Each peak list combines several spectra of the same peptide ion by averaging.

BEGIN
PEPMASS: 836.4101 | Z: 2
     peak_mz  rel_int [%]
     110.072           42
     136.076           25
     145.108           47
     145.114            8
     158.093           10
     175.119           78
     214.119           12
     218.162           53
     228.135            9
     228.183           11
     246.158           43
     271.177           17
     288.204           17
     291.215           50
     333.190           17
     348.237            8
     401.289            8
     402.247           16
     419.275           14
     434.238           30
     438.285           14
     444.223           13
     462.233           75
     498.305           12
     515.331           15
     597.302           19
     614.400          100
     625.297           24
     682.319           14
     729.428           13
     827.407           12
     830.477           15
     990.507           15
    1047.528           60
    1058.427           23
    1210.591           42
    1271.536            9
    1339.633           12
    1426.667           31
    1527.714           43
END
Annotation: y1 at 175.119 | y2 at 288.204 | y3 at 401.289 | y4 at 515.331 | y5 at 614.400 | y6 at 729.428 | y7 at 830.477 | y8 at 990.507 | y9 at 1047.528 | y10 at 1210.591 | y11 at 1339.633 | y12 at 1426.667 | b1 at 246.158 | b2 at 333.190 | b3 at 462.233 | b4 at 625.297 | b5 at 682.319 | b8 at 1058.427 | b10 at 1271.536 | y1-NH3 at 158.093 | y2-NH3 at 271.177 | y4-NH3 at 498.305 | b3-H2O at 444.223 | a1 at 218.162 | a3 at 434.238 | a4 at 597.302 | p-H2O++ at 827.407 | int(VN) at 214.119 | int(NI) at 228.135 | imm. Y at 136.076 | intact tag at 145.108
Match: (+144.10)-TSEYGC(+57.02)TDVNILR
Probability: 99%
Also possible: none
Modified residues: an iTRAQ 4-plex tag on the N-terminus and carbamidomethylation on C6
Formula: C67[13C]3H114N19[15N]O25S
Theoretical neutral mass: 1670.8056 Da
Explained intensity: 81%
Bonds covered: 12 of 12
Protein: GMP synthase [glutamine-hydrolyzing] (GMPS, Q8IJR9)

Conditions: Derived from Plasmodium falciparum. The experiment used HCD for fragmentation.